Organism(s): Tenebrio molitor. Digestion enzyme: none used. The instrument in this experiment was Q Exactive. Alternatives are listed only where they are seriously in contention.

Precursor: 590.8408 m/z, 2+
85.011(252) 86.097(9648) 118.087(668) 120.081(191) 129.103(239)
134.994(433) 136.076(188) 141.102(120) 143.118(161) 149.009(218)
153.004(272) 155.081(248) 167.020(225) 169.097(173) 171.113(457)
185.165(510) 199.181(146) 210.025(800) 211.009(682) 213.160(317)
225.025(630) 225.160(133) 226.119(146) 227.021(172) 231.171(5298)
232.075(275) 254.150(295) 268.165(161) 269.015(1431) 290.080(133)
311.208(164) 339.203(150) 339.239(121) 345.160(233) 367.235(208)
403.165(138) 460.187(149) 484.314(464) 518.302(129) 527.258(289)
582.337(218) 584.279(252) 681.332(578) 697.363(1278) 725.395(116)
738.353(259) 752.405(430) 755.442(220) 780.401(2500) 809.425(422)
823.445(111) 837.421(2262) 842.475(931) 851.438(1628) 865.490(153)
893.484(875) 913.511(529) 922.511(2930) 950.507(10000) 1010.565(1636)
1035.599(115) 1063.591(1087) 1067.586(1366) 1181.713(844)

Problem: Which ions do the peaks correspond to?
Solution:
118.09	y1
231.17	y2
484.31	y5
755.44	y7
842.48	y8
913.51	y9
1010.57	y10
1067.59	y11
171.11	b2
268.17	b3
339.20	b4
582.34	b6
697.36	b7
851.44	b9
950.51	b10
1063.59	b11
213.16	y2-H2O
143.12	a2
311.21	a4
823.45	a9
922.51	a10
1035.60	a11
141.10	internal PA-CO
155.08	internal GP
169.10	internal PA
226.12	internal GPA
254.15	internal PGV
367.24	internal PGVL
527.26	internal PASRD
86.10	immonium L/I

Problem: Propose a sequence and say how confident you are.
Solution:
#1 IGPASRDPGVLV [near certain]

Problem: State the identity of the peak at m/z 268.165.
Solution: m/z 268.165: b3, the first 3 residues (IGP), charge 1+.